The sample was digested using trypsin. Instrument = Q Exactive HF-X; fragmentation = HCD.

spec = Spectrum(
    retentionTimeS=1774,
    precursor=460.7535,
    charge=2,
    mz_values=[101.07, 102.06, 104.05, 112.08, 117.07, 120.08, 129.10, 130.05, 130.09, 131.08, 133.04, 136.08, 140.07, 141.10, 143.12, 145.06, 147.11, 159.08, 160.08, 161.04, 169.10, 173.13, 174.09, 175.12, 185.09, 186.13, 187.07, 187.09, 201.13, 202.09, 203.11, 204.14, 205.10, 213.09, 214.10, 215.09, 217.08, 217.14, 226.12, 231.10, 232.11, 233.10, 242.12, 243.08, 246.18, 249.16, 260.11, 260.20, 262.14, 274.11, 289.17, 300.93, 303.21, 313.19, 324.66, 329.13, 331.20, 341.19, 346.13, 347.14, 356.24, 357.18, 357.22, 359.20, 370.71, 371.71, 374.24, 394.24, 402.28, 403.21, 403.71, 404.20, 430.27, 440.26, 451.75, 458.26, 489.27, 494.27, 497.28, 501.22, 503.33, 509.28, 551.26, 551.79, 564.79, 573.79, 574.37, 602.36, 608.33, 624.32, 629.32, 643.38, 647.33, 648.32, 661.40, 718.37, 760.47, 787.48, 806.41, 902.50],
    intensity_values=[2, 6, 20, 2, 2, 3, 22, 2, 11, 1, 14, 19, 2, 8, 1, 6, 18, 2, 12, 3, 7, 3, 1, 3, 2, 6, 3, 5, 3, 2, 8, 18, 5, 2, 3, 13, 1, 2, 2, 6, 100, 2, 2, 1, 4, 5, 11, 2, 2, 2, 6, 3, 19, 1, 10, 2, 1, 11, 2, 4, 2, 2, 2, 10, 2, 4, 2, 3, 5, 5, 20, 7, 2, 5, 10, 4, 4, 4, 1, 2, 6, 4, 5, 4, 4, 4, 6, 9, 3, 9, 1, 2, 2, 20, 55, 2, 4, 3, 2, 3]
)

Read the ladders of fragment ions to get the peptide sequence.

The 2+ precursor ion, m/z 460.7535, has neutral mass 919.492 Da.

y ladder as read from the C-terminus, with water plus a proton (19.018) as the base:
y1 147.11: +128.09 = K
y2 204.14: +57.03 = G
y3 303.21: +99.07 = V
y4 402.28: +99.07 = V
y5 503.33: +101.05 = T
y7 661.40: +158.07 = a gap, perhaps A + S, or G + T
y8 760.47: +99.07 = V
Difference between MH+ and the last y ion: 160.03 = C(+57.02)

The b-ion series, read from the N-terminus, with a start of 1.007 (one proton):
b2 260.11: +259.10 = a gap, perhaps C(+57.02) + V, or M + Q
b3 347.14: +87.03 = S

Across the two ladders, b 347.14 to the complement of y 503.33: 71.04 = A

Matched to C[+57.0215]VSATVVGK, 919.480 Da calc.

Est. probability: 99%
Assignments:
147.11 y1
204.14 y2
303.21 y3
402.28 y4
503.33 y5
661.40 y7
331.20 y7++
760.47 y8
260.11 b2
347.14 b3
129.10 y1-H2O
130.09 y1-NH3
186.13 y2-H2O
643.38 y7-H2O
329.13 b3-H2O
501.22 b5-H2O
133.04 a1
232.11 a2
357.22 int. TVVG
359.20 int. VSAT